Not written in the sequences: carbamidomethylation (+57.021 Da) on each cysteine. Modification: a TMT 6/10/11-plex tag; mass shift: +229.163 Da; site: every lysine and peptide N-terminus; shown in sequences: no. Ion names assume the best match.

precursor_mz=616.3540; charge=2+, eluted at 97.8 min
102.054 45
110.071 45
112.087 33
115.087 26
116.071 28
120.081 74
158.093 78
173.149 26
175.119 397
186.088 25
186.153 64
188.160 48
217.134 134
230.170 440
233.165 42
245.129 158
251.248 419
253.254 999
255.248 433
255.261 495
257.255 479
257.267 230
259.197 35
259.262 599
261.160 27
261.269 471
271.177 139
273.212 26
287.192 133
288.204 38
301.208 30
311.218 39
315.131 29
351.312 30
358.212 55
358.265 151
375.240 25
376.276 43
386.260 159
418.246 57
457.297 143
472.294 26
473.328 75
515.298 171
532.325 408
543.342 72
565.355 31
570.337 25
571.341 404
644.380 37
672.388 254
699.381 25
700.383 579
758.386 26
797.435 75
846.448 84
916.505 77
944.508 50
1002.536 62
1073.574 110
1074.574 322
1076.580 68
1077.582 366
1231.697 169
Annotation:
b5 700.383
whole tag 230.170
y4 532.325
b4 571.341
y1 175.119
a5 672.388
y4-NH3 515.298
p 1231.697
b2 386.260
a2 358.265
b3 457.297
y2-NH3 271.177
b1 287.192
y7 846.448
y1-NH3 158.093
a7 916.505
b6 797.435
immonium F 120.081
a4 543.342
y3-NH3 418.246
internal PFL 358.212
b7 944.508
immonium E 102.054
y2 288.204
a1 259.197
immonium R-NH3 112.087
internal ANE 315.131
y6-NH3 758.386
Proposed peptide: GVANEPFLR [firm]
Mass error: +0.9 ppm
Share of listed intensity explained: 42%
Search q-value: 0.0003
Taxon: Mytilus galloprovincialis
Observed mass: 1230.693 Da

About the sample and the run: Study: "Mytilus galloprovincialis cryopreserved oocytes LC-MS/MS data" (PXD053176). Taxon: Mytilus galloprovincialis. The sample: material: oocytes; multiplexed conditions: seawater control, DMSO 1.5 M, ethylene glycol 1.5 M, each cryoprotectant with flash freezing or monitored slow freezing; fraction: 4. The peptides result from digestion with trypsin. Instrument | LTQ Orbitrap Elite.